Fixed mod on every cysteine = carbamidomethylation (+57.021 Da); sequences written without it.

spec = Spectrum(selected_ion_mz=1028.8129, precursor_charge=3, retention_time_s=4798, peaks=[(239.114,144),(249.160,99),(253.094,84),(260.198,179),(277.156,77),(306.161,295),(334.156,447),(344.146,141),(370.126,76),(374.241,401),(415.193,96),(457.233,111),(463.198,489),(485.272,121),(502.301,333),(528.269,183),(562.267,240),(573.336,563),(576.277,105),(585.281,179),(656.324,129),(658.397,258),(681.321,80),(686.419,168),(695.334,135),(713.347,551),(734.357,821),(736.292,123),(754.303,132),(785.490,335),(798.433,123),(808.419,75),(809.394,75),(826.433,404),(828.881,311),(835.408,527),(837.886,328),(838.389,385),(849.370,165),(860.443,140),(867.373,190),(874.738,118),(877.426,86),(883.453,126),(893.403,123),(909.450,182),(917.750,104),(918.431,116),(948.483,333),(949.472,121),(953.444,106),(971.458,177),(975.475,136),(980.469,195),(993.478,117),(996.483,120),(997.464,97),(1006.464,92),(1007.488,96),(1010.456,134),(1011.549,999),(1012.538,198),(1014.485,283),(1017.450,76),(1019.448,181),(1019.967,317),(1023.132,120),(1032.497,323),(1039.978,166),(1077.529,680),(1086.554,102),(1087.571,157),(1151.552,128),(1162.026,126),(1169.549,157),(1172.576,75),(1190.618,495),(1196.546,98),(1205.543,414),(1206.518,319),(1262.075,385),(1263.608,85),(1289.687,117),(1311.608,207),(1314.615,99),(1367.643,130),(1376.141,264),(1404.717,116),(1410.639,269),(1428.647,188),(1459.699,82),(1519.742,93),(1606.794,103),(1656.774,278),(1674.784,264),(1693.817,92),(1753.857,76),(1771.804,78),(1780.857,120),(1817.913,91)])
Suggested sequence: FWEVISDEHGIDPTGSYHGD[-18.0106]SDLQLER (prob. 0.35) / FWEVISDEHGID[-18.0106]PTGSYHGDSDLQLER (prob. 0.15) / FWEVISDEHGIDPT[-18.0106]GSYHGDSDLQLER (prob. 0.10) / FWEVISDEHGIDPTGS[-18.0106]YHGDSDLQLER (prob. 0.05) / something else (prob. 0.35)
Precursor neutral mass: 3083.417 Da
Annotation, taking the likeliest candidate: y5 at 658.397, y7 at 860.443, y9 at 1014.485, y10 at 1151.552, y10²⁺ at 576.277, y11 at 1314.615, y15 at 1656.774, y15²⁺ at 828.881, y16 at 1771.804, y18²⁺ at 971.458, y19²⁺ at 1039.978, y21²⁺ at 1162.026, y22²⁺ at 1205.543, y23²⁺ at 1262.075, y24²⁺ at 1311.608, y24³⁺ at 874.738, y25²⁺ at 1376.141, b2 at 334.156, b3 at 463.198, b4 at 562.267, b7 at 877.426, b8 at 1006.464, b12 at 1428.647, y4-NH3 at 528.269, y9-H2O at 996.483, y9-NH3 at 997.464, y22-H2O²⁺ at 1196.546, b12-H2O at 1410.639, a2 at 306.161, precursor-NH3³⁺ at 1023.132

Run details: Source species: Homo sapiens. Protease for the digest: trypsin. MS2 spectra: HCD, acquired on Q Exactive HF.